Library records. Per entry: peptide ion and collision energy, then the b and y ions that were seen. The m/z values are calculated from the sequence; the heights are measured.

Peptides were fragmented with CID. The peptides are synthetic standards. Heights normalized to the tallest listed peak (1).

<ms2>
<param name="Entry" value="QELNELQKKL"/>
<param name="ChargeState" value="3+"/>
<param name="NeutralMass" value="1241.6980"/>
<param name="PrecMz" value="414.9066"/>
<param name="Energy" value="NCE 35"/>
<mz>132.102 194.650 258.108 258.679 260.197 315.221 371.193 379.742 388.292 436.764 485.235 492.261 493.306 516.350 556.309 557.827 614.278 629.434 727.362 758.477 855.421 983.516</mz>
<rel>0.05 0.06 0.05 0.01 0.04 0.50 0.10 0.52 0.03 1.00 0.07 0.01 0.98 0.10 0.35 0.15 0.84 0.02 0.01 0.01 0.01 0.01</rel>
<ann>"y1" "y3^2" "b2" "y4^2" "y2" "y5^2" "b3" "y6^2" "y3" "y7^2" "b4" "b8^2" "y8^2" "y4" "b9^2" "y9^2" "b5" "y5" "b6" "y6" "b7" "b8"</ann>
</ms2>

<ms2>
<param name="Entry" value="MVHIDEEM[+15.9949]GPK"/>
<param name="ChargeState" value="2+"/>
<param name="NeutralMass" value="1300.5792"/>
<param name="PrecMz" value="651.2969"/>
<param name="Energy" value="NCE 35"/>
<mz>231.116 244.166 289.136 301.187 353.657 363.168 368.175 427.689 448.222 467.713 481.259 501.207 529.718 536.242 577.265 578.244 585.777 596.286 706.308 725.329 821.335 854.371 934.419 1001.407 1058.428 1071.478 1155.481 1170.546</mz>
<rel>0.01 0.01 0.01 0.01 0.01 0.01 0.20 0.01 0.03 0.01 0.08 0.01 0.01 1.00 0.03 0.01 0.06 0.04 0.05 0.02 0.31 0.03 0.25 0.02 0.01 0.07 0.01 0.01</rel>
<ann>"b2" "y2" "y5^2" "y3" "y6^2" "b6^2" "b3" "b7^2" "y4" "y8^2" "b4" "b8^2" "b9^2" "y9^2" "y5" "b10^2" "y10^2" "b5" "y6" "b6" "y7" "b7" "y8" "b8" "b9" "y9" "b10" "y10"</ann>
</ms2>

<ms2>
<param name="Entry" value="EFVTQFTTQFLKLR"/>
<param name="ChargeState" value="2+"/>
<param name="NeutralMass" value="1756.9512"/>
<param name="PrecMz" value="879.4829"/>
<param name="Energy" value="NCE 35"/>
<mz>277.118 288.203 376.187 416.298 453.282 477.234 503.806 529.382 577.340 605.293 641.369 676.450 691.893 741.427 752.361 792.427 804.509 814.962 853.409 905.557 954.457 1006.604 1082.515 1153.673 1229.584 1281.731 1342.668 1382.779 1470.763 1481.848 1583.847 1628.916</mz>
<rel>0.07 0.16 0.06 0.28 0.01 0.05 0.01 0.19 0.10 0.07 0.09 0.38 0.84 0.52 0.09 0.02 0.24 0.26 0.08 0.43 0.03 0.85 0.05 1.00 0.06 0.29 0.07 0.30 0.03 0.04 0.09 0.01</rel>
<ann>"b2" "y2" "b3" "y3" "y7^2" "b4" "y8^2" "y4" "y9^2" "b5" "y10^2" "y5" "y11^2" "y12^2" "b6" "b13^2" "y6" "y13^2" "b7" "y7" "b8" "y8" "b9" "y9" "b10" "y10" "b11" "y11" "b12" "y12" "b13" "y13"</ann>
</ms2>

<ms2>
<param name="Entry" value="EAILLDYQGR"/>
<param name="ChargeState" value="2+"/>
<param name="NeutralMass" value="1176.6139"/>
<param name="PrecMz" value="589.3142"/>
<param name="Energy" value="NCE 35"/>
<mz>175.119 201.087 232.140 314.171 319.648 360.199 376.190 427.255 432.732 489.274 523.262 540.339 638.289 655.366 751.373 818.429 864.457 946.488 977.541 1003.509 1048.579</mz>
<rel>0.01 0.07 0.08 0.17 0.01 0.10 0.01 0.17 0.09 0.13 0.31 0.19 1.00 0.06 0.71 0.03 0.39 0.04 0.06 0.01 0.01</rel>
<ann>"y1" "b2" "y2" "b3" "y5^2" "y3" "y6^2" "b4" "y7^2" "y8^2" "y4" "b5" "y5" "b6" "y6" "b7" "y7" "b8" "y8" "b9" "y9"</ann>
</ms2>

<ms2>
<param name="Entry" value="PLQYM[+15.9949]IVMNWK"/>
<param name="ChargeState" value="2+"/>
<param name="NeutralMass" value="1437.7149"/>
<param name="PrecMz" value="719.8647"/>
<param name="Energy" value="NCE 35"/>
<mz>211.144 333.192 339.176 339.203 447.235 469.235 502.266 578.276 614.796 649.301 671.338 677.344 762.385 790.428 861.454 937.463 992.494 1100.527 1106.537 1228.585 1292.617 1341.669</mz>
<rel>0.04 0.17 0.40 0.40 0.41 0.05 0.23 0.41 0.34 0.16 0.16 1.00 0.23 0.20 0.33 0.51 0.25 0.77 0.17 0.70 0.25 0.05</rel>
<ann>"b2" "y2" "y5^2" "b3" "y3" "y7^2" "b4" "y4" "y9^2" "b5" "y10^2" "y5" "b6" "y6" "b7" "y7" "b8" "y8" "b9" "y9" "b10" "y10"</ann>
</ms2>

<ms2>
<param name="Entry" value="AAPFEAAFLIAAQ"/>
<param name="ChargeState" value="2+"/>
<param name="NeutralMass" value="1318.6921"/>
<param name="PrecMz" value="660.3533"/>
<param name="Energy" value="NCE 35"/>
<mz>218.114 240.134 289.151 387.203 402.235 515.319 516.245 587.282 733.424 804.461 805.388 918.472 933.504 1031.556 1080.572 1102.593 1173.630 1177.625</mz>
<rel>0.08 0.01 0.35 0.02 0.37 0.53 0.41 0.31 0.20 0.16 0.65 0.52 0.05 1.00 0.01 0.14 0.23 0.01</rel>
<ann>"y2" "b3" "y3" "b4" "y4" "y5" "b5" "b6" "y7" "y8" "b8" "b9" "y9" "b10" "y10" "b11" "b12" "y11"</ann>
</ms2>

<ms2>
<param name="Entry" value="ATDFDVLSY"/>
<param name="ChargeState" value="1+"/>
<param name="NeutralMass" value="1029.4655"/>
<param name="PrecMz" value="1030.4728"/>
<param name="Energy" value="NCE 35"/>
<mz>288.119 382.197 435.187 481.266 550.214 596.293 649.283 743.361 762.367 849.399 858.388 959.436</mz>
<rel>0.01 0.01 0.01 0.01 0.11 0.01 0.52 0.03 1.00 0.77 0.01 0.01</rel>
<ann>"b3" "y3" "b4" "y4" "b5" "y5" "b6" "y6" "b7" "b8" "y7" "y8"</ann>
</ms2>

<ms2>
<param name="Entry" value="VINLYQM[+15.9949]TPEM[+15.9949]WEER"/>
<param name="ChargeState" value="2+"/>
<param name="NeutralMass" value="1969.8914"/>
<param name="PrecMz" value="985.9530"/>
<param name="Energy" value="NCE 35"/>
<mz>304.162 327.203 433.204 440.287 547.235 603.350 619.283 684.782 731.409 766.313 766.319 822.855 878.444 879.877 895.361 936.419 979.492 992.414 1076.544 1093.462 1205.587 1240.497 1352.622 1368.556 1531.619 1538.702 1644.703 1667.744 1758.746 1796.787</mz>
<rel>0.09 0.15 0.13 0.17 0.01 0.24 0.33 0.06 0.21 0.43 0.43 0.16 0.33 0.51 0.08 0.06 0.01 0.49 0.03 1.00 0.09 0.75 0.24 0.87 0.47 0.13 0.09 0.09 0.02 0.05</rel>
<ann>"y2" "b3" "y3" "b4" "y8^2" "b5" "y4" "y10^2" "b6" "y11^2" "y5" "y12^2" "b7" "y13^2" "y6" "y14^2" "b8" "y7" "b9" "y8" "b10" "y9" "b11" "y10" "y11" "b12" "y12" "b13" "y13" "b14"</ann>
</ms2>

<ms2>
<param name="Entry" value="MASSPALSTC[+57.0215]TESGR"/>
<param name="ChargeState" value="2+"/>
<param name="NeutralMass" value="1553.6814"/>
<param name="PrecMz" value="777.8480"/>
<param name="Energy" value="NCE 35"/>
<mz>232.140 290.117 319.172 377.149 448.215 449.190 474.202 541.251 545.239 549.263 589.777 633.293 658.323 676.809 709.293 712.328 745.355 810.341 846.403 897.373 1006.433 1010.457 1081.494 1107.481 1178.547 1236.524 1265.579 1323.556 1352.611 1380.577 1423.648</mz>
<rel>0.02 0.01 0.07 0.05 0.05 0.01 0.02 0.01 0.05 0.09 0.59 0.18 0.22 0.85 0.21 0.04 0.11 0.37 0.02 1.00 0.03 0.27 0.09 0.02 1.00 0.05 0.11 0.03 0.09 0.01 0.01</rel>
<ann>"y2" "b3" "y3" "b4" "y4" "y8^2" "b5" "y10^2" "b6" "y5" "y11^2" "y12^2" "b7" "y13^2" "y6" "y14^2" "b8" "y7" "b9" "y8" "b10" "y9" "y10" "b11" "y11" "b12" "y12" "b13" "y13" "b14" "y14"</ann>
</ms2>

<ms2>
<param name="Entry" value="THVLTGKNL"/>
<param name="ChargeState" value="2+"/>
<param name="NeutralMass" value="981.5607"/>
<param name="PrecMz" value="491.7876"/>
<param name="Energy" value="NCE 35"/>
<mz>226.137 239.114 246.145 305.171 338.182 369.219 374.240 426.240 431.261 441.264 451.266 532.309 552.314 609.336 645.393 737.430 744.461 851.473 881.520</mz>
<rel>0.01 0.80 0.14 0.01 0.77 0.09 0.04 0.39 0.19 0.17 0.30 0.31 0.17 0.08 0.72 0.41 1.00 0.02 0.01</rel>
<ann>"b4^2" "b2" "y2" "b6^2" "b3" "b7^2" "y3" "b8^2" "y4" "y8^2" "b4" "y5" "b5" "b6" "y6" "b7" "y7" "b8" "y8"</ann>
</ms2>

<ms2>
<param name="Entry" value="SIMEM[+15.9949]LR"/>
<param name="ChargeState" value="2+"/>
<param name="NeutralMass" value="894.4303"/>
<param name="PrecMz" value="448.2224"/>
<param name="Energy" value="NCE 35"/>
<mz>175.119 201.123 288.203 332.164 348.164 404.706 435.238 461.206 564.281 608.242 695.321 721.326</mz>
<rel>0.02 0.23 0.03 0.04 0.32 0.01 0.04 0.01 0.15 0.02 1.00 0.02</rel>
<ann>"y1" "b2" "y2" "b3" "y5^2" "y6^2" "y3" "b4" "y4" "b5" "y5" "b6"</ann>
</ms2>